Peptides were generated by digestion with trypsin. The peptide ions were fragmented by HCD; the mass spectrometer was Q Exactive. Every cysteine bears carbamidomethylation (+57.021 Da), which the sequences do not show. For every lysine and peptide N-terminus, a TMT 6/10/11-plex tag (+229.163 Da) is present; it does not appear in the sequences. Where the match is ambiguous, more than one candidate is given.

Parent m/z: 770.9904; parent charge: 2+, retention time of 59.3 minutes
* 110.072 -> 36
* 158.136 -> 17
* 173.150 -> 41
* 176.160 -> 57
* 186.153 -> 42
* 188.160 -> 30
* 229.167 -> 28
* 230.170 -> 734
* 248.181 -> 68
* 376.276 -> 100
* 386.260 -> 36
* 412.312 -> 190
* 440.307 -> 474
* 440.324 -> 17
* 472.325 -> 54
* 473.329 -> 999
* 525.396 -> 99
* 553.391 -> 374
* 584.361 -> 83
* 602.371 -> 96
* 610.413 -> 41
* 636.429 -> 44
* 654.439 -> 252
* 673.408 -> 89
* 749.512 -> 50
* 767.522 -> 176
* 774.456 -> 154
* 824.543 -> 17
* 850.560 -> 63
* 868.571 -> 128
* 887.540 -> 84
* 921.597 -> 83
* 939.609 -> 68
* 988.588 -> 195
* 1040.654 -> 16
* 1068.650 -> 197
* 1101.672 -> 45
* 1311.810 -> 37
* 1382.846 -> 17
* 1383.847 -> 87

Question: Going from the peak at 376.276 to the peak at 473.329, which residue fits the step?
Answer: The residue matching the gap of 97.053 is proline (P), residue mass 97.053.

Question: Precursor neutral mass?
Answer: 1539.966 Da [(m/z − 1.00728) × 2].

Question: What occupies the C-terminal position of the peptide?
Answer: Lysine [K].

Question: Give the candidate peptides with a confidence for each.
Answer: PLITLTAEPK 99%

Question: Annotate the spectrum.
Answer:
m/z 230.17: tag ion
m/z 376.28: y1
m/z 412.31: a2
m/z 440.31: b2
m/z 473.33: y2
m/z 525.40: a3
m/z 553.39: b3
m/z 584.36: y3-H2O
m/z 602.37: y3
m/z 636.43: b4-H2O
m/z 654.44: b4
m/z 673.41: y4
m/z 749.51: b5-H2O
m/z 767.52: b5
m/z 774.46: y5
m/z 850.56: b6-H2O
m/z 868.57: b6
m/z 887.54: y6
m/z 921.60: b7-H2O
m/z 939.61: b7
m/z 988.59: y7
m/z 1040.65: a8
m/z 1068.65: b8
m/z 1101.67: y8

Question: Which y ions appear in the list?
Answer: y1, y2, y3, y4, y5, y6, y7 and y8.

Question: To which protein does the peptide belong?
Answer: Titin (Ttn, A2ASS6), residues 3876 to 3885.

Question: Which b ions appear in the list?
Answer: b2, b3, b4, b5, b6, b7 and b8.

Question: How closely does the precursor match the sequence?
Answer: The error is +1.3 ppm relative to the theoretical m/z of 770.9894.